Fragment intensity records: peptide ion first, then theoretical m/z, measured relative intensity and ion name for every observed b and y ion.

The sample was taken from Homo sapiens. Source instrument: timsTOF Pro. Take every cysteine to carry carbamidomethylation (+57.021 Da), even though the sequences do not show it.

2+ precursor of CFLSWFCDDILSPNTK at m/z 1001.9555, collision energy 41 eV
308.1064   28 [b2+]
362.2034   25 [y3+]
421.1904   60 [b3+]
459.2562   100 [y4+]
508.2224   58 [b4+]
546.2882   40 [y5+]
659.3723   19 [y6+]
694.3018   22 [b5+]
772.4564   17 [y7+]
841.3702   49 [b6+]
887.4833   15 [y8+]
1001.4008   82 [b7+]
1002.5102   10 [y9+]
1116.4277   11 [b8+]
1162.5409   20 [y10+]
1231.4547   27 [b9+]
1309.6093   23 [y11+]
1344.5388   10 [b10+]
1457.6228   4 [b11+]
1495.6886   5 [y12+]
1582.7206   4 [y13+]

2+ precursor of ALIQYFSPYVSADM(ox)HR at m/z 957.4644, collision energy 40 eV
426.2711   65 [b4+]
459.2133   100 [y3+]
589.3344   40 [b5+]
645.2773   46 [y5+]
732.3093   45 [y6+]
736.4028   81 [b6+]
823.4349   62 [b7+]
831.3777   36 [y7+]
1083.5509   50 [b9+]
1091.4939   44 [y9+]
1178.5259   19 [y10+]
1182.6194   66 [b10+]
1325.5942   38 [y11+]

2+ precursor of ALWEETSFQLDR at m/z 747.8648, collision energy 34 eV
290.1459   35 [y2+]
371.2078   45 [b3+]
403.2299   72 [y3+]
500.2504   77 [b4+]
531.2885   78 [y4+]
629.2930   83 [b5+]
678.3569   38 [y5+]
730.3406   71 [b6+]
765.3890   33 [y6+]
817.3727   5 [b7+]
866.4366   100 [y7+]
995.4792   82 [y8+]
1124.5219   20 [y9+]
1310.6012   38 [y10+]

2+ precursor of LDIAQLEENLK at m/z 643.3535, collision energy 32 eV
229.1183   62 [b2+]
342.2024   100 [b3+]
374.2398   53 [y3+]
413.2395   21 [b4+]
503.2824   26 [y4+]
541.2980   19 [b5+]
632.3250   21 [y5+]
745.4091   36 [y6+]
783.4247   24 [b7+]
873.4677   36 [y7+]
944.5048   21 [y8+]
1026.5103   4 [b9+]
1057.5887   31 [y9+]
1172.6157   20 [y10+]

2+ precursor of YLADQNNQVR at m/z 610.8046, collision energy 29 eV
277.1547   22 [b2+]
348.1918   27 [b3+]
402.2459   35 [y3+]
463.2187   62 [b4+]
516.2889   43 [y4+]
591.2773   60 [b5+]
630.3318   83 [y5+]
758.3904   23 [y6+]
819.3632   31 [b7+]
873.4173   100 [y7+]
944.4544   99 [y8+]
947.4218   57 [b8+]
1046.4901   14 [b9+]
1057.5385   18 [y9+]